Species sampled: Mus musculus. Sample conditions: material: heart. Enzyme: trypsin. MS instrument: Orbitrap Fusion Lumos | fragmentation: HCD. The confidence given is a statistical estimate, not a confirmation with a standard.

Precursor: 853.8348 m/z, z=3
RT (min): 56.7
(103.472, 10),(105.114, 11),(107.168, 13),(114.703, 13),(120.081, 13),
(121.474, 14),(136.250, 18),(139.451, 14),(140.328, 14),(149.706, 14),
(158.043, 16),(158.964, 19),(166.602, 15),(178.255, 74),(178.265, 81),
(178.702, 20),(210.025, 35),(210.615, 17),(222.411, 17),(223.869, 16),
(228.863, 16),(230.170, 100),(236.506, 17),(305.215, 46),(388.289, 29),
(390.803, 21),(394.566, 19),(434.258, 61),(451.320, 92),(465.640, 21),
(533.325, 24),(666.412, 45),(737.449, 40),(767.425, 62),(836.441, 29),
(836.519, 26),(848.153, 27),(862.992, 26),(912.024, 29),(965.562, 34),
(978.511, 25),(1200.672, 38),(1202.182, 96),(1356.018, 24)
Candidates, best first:
* [+304.2071]-EVQTSELK[+304.2071]AEVASQK[+304.2071] | 99%
Mods: a TMTpro tag on the N-terminus, a TMTpro tag on K8 and a TMTpro tag on K15
Molecular formula: C93[13C]21H194N22[15N]6O36
Share of listed intensity explained: 32%
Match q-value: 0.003
Source protein: Band 4.1-like protein 2 (Epb41l2, O70318)
Protein positions: 189-203
Order not shown by the fragments: Q3-E6, L7-A9, S13-Q14
Annotation:
- y1, 451.320
- y3, 666.412
- y4, 737.449
- y5, 836.519
- y6, 965.562
- b1, 434.258
- b2, 533.325
- b6, 978.511
- b11 2+, 912.024
- p-NH3 3+, 848.153
- tag ion, 305.215